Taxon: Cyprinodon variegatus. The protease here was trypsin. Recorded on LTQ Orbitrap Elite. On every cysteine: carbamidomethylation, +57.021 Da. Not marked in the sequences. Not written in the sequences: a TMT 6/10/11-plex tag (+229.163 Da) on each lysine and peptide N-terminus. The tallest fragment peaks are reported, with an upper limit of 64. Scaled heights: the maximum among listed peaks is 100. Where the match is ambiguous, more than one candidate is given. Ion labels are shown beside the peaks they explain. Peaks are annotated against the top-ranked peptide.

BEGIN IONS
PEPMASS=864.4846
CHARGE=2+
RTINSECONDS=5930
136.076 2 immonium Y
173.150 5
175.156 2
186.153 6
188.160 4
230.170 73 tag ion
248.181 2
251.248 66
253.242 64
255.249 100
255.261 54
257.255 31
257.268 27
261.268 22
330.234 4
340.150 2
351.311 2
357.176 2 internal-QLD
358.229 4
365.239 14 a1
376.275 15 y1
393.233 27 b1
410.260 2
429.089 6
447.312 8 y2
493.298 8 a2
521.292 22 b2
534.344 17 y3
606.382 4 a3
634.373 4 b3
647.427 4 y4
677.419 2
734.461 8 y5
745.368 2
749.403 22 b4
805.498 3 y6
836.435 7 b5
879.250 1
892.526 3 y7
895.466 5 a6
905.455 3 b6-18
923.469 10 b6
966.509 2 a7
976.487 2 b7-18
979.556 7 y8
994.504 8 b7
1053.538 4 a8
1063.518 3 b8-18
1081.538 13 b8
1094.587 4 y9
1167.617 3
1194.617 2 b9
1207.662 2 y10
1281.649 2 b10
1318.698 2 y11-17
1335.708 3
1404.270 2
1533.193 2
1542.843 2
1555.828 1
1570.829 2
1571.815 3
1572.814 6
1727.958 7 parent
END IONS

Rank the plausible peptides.
YQLDSSASISAK [99%]

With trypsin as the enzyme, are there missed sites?
None.

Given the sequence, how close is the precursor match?
The m/z calculates to 864.4826, so the error is +2.3 ppm.

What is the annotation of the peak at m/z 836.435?
The peak at m/z 836.435 belongs to b5, i.e. the first 5 residues (YQLDS), charge 1+.